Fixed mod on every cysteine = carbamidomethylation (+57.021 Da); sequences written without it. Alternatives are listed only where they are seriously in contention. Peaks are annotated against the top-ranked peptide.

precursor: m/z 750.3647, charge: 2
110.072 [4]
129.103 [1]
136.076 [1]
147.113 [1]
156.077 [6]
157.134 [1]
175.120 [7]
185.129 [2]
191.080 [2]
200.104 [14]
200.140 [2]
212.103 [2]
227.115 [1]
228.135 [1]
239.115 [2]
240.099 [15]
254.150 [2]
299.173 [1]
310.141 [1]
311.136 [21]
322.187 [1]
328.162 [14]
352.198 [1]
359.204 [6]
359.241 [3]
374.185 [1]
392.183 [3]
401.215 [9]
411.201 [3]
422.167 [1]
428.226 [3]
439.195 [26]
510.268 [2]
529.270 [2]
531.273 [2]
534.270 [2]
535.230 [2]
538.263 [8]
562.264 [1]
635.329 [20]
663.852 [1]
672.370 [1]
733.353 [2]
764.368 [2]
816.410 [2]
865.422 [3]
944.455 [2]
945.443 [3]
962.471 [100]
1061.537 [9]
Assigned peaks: y1 +R = 175.120, y3 +PE = 401.215, y5 +PH = 635.329, y6 +E = 764.368, y9 +VPT = 1061.537, y9(2+) = 531.273, b2 +(pyro)-QQ = 240.099, b3 +A = 311.136, b4 +Q = 439.195, b5 +V = 538.263, b9 = 962.471, b4-17 = 422.167, b9-18 = 944.455, b9-17 = 945.443, a2 = 212.103, a4 = 411.201, a5 = 510.268, QA internal = 200.104, QV-28 internal = 200.140, QV internal = 228.135, AQV internal = 299.173, QAQ internal = 328.162, PTEPH internal = 562.264, imm H = 110.072
Candidate: (pyro)-QQAQVPTEPHPER, secure
Formula: C64H98N20O22; Calculated monoisotopic mass: 1498.7165 Da; Error: -1.1 ppm; Explained intensity: 83%; Cleavages seen: 9 of 12; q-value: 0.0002; Residues whose order the peaks leave open: Q1-Q2, P6-T7, P11-E12

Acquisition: Species of origin: Streptomyces rimosus subsp. rimosus. Conditions of this sample: material: cells. Digestion of the proteins employed trypsin. The experiment used Q Exactive HF as its mass spectrometer. Processing: isotope clusters collapsed and converted to charge 1; other peaks left as measured.